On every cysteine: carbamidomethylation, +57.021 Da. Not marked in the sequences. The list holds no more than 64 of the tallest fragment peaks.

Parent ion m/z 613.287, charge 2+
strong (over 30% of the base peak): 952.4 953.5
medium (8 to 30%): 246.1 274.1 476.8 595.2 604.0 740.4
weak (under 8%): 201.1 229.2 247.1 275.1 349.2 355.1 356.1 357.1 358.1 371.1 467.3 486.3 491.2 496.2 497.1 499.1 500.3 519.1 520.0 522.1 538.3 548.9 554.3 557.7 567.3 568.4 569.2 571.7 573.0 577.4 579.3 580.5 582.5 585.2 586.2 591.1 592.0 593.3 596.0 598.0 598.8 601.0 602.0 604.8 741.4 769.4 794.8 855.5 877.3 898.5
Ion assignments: y6 at 740.4, y8 +PD at 952.4, y8^2+ at 476.8, b2 +CL at 274.1, b4 +PD at 486.3, a2 at 246.1, precursor-H2O^2+ at 604.0, y6 isotope at 741.4, y8 isotope at 953.5
Top candidate: CLPDPFFSSR
Confidence: strong, 95%
Modified residues: only the fixed ones
Molecular formula: C55H80N14O16S
Backbone bonds with an ion: 2 of 9
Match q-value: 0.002
Taxon: Mus musculus
Precursor neutral mass: 1224.559 Da
Residues whose order the peaks leave open: C1-L2, P3-D4, P5-R10

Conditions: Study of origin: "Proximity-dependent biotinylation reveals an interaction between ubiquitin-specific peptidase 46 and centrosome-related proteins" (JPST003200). The sample originates from Mus musculus. Sample conditions: strain: Neuro2a; material: cells; treatment: biotin; extract: streptavidin pull-down, SDS-PAGE gel slice, in-gel trypsin digest; method: nanoLC C18, LTQ-Orbitrap Velos Pro, data-dependent CID. Proteins were digested with trypsin. Low-resolution MS/MS; allow 0.5 m/z on fragment masses.